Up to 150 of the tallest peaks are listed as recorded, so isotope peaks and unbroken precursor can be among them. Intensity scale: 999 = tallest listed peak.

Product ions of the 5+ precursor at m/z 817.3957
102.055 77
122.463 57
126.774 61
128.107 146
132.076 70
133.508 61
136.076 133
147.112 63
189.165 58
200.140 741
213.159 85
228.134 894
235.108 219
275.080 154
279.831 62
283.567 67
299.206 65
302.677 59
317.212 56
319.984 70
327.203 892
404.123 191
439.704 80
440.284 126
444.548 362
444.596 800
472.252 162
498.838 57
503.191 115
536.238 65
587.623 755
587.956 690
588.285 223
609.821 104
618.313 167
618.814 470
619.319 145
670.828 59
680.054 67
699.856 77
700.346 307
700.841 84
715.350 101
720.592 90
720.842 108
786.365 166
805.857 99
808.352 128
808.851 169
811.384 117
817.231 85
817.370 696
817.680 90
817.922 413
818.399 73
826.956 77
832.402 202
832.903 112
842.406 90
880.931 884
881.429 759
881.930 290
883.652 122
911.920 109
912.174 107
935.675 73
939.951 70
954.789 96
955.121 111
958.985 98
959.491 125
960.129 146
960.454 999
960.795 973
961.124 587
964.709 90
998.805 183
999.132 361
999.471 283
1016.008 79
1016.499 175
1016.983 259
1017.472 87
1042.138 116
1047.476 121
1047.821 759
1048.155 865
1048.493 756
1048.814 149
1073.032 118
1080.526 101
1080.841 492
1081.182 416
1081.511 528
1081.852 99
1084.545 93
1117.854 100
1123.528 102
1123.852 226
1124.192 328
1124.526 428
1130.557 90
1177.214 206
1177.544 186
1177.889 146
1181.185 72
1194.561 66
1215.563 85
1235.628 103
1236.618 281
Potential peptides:
1. NLVINC(cam)EVFDPQEHENIN(deam)GVPPHLGHPFHWGGHER (0.85)
2. NLVINC(cam)EVFDPQEHENINGVPPHLGHPFHWGGHER as its M+1 isotope (0.10)
PTMs: carbamidomethylation on C6 and deamidation on N18 | Precursor mass error: +9.6 ppm | Protein: Histidine-rich glycoprotein (HRG, P04196) | Protein's organism: Homo sapiens | Measured neutral mass: 4081.942 Da | Residues whose order the peaks leave open: N1-L2, C6-E7, P11-E13, E15-N16, G19-V20, P22-H23, L24-F28, H29-R35
Annotated peaks (best match): 102.055 imm(E), 200.140 a2, 213.159 LV internal, 228.134 b2, 275.080 NC(cam) internal, 299.206 a3, 327.203 b3, 404.123 NC(cam)E internal, 439.704 y7^2+, 440.284 b4, 503.191 NC(cam)EV internal, 587.623 y15^3+, 587.956 y15^3+ isotope, 588.285 y15^3+ 2nd isotope, 715.350 y12^2+, 832.402 y14^2+, 832.903 y14^2+ isotope, 842.406 y22^3+, 880.931 y15^2+, 881.429 y15^2+ isotope, 881.930 y15^2+ 2nd isotope, 958.985 y17^2+, 959.491 y17^2+ isotope, 960.454 y25^3+, 960.795 y25^3+ isotope, 961.124 y25^3+ 2nd isotope, 998.805 y26^3+, 999.132 y26^3+ isotope, 999.471 y26^3+ 2nd isotope, 1016.499 y18^2+, 1017.472 b17-H2O^2+, 1047.821 y27^3+, 1048.155 y27^3+ isotope, 1048.493 y27^3+ 2nd isotope, 1073.032 y19^2+, 1080.841 y28^3+, 1081.182 y28^3+ isotope, 1081.511 y28^3+ 2nd isotope, 1081.852 y28^3+ 3rd isotope, 1177.214 y30^3+, 1177.544 y30^3+ isotope, 1194.561 y21^2+

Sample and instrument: The sample comes from Homo sapiens. For digestion, trypsin was used. Fragmentation type: HCD.